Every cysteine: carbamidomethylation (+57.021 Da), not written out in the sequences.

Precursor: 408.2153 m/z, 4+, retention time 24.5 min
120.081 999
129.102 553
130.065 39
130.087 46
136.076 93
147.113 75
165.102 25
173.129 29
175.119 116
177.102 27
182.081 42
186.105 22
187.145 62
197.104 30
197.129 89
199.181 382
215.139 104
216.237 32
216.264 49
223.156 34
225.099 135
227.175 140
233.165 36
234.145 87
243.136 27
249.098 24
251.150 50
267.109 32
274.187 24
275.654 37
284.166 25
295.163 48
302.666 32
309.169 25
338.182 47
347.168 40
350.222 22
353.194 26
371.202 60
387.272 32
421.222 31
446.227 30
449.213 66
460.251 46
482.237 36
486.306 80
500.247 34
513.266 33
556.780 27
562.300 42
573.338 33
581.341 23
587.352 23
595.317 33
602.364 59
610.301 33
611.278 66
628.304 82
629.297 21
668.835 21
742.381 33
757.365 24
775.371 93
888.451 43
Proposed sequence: FKELSHLFQEHSK
Match confidence: 0.99
Formula: C75H112N20O21
Matched intensity: 51%
Bonds covered: 9 of 12
Protein match: arginine--tRNA ligase (EmuJ_000348100, A0A068XVN0)
Position in protein: 39-51
Observed mass: 1628.832 Da
Order taken from the database: F1-L4
Ion assignments: 120.081 [immonium F], 129.102 [y1-H2O], 775.371 [y6], 234.145 [y2], 628.304 [y5], 147.113 [y1], 611.278 [y5-NH3], 371.202 [y3], 338.182 [internal-LSH], 130.087 [y1-NH3], 888.451 [y7], 482.237 [y4-H2O], 500.247 [y4], 610.301 [y5-H2O], 513.266 [y8^2], 742.381 [b6], 177.102 [y3-H2O^2], 556.780 [y9^2], 353.194 [y3-H2O], 757.365 [y6-H2O], 186.105 [y3^2], 668.835 [y11-H2O^2]

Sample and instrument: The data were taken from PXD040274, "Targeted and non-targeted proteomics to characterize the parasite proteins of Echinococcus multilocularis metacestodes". The sample derives from Echinococcus multilocularis. Vesicle tissue lysed in 8 M urea, reduced, alkylated, short SDS-PAGE, lane cut into five slices, in-gel trypsin digestion; nanoLC C18 40-min gradient on Q Exactive, data-dependent top-10 label-free acquisition. Conditions of this sample: material: metacestode vesicle tissue; method: nanoLC C18, Q Exactive, data-dependent label-free. The peptides result from digestion with trypsin. The spectra were recorded with HCD fragmentation.